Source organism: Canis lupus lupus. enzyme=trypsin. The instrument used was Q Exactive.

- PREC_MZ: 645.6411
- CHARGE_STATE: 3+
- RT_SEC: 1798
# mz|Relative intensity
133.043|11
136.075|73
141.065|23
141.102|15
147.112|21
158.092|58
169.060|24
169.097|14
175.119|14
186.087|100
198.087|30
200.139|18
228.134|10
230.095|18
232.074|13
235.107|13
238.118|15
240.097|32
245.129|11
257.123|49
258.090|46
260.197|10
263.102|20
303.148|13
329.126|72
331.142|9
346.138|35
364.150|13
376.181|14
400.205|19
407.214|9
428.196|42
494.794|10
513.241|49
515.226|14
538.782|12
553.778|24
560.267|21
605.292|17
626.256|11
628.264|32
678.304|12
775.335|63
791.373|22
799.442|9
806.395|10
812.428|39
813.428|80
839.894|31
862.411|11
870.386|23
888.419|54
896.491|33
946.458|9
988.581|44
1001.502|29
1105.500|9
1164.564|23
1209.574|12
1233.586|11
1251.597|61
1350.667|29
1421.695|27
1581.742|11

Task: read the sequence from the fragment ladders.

Converting the precursor at m/z 645.6411 (3+) to neutral mass gives 1933.901 Da.

y series from the C-terminal end, starting value H2O + H+ (19.018):
y1 147.112: +128.094 = K
y3 376.181: +229.069 = possibly D + N
y4 513.241: +137.060 = H
y5 628.264: +115.023 = D
y6 775.335: +147.071 = F
y7 888.419: +113.084 = L/I
y8 1001.502: +113.083 = L/I
y9 1164.564: +163.062 = Y
y10 1251.597: +87.033 = S
y11 1350.667: +99.070 = V
y12 1421.695: +71.028 = A
y13 1581.742: +160.047 = C(+57.02)
Last y -> MH+ (whole peptide): 353.17 = unidentified residues

b series (read from the N-terminus; start 1.007, a proton):
b2 186.087: +185.080 = possibly A + N, or G + Q
b3 257.123: +71.036 = A

The complement of y 1581.742 lies 97.05 from b 257.123: P

What the steps support is [185.080]APC[+57.0215]AVSYLLFDH[229.069]K; they leave the rest open. Any L could be I.

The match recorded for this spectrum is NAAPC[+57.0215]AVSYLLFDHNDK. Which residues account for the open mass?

- NA: calculated 185.080, observed 185.080
- ND: calculated 229.070, observed 229.069
Calculated mass 1933.899 Da; observed 1933.901 Da.

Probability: 0.99
Assigned peaks: {"186.087": "b2", "136.075": "Y immonium", "329.126": "internal APC[+57.0215]", "775.335": "y6", "1251.597": "y10", "158.092": "a2", "888.419": "y7", "513.241": "y4", "257.123": "b3", "258.090": "internal PC[+57.0215]", "428.196": "internal PC[+57.0215]AV", "628.264": "y5", "240.097": "b3-NH3", "839.894": "y14++", "1001.502": "y8", "1350.667": "y11", "1421.695": "y12", "169.060": "b2-NH3", "1164.564": "y9", "791.373": "y13++", "147.112": "y1", "560.267": "y14+++", "263.102": "internal FD", "230.095": "internal PC[+57.0215]-CO", "141.102": "internal AP-CO", "169.097": "internal AP", "515.226": "internal PC[+57.0215]AVS", "376.181": "y3", "232.074": "internal C[+57.0215]A", "235.107": "internal FD-CO", "1581.742": "y13", "133.043": "C(cam) immonium", "1233.586": "y10-H2O", "331.142": "internal C[+57.0215]AV"}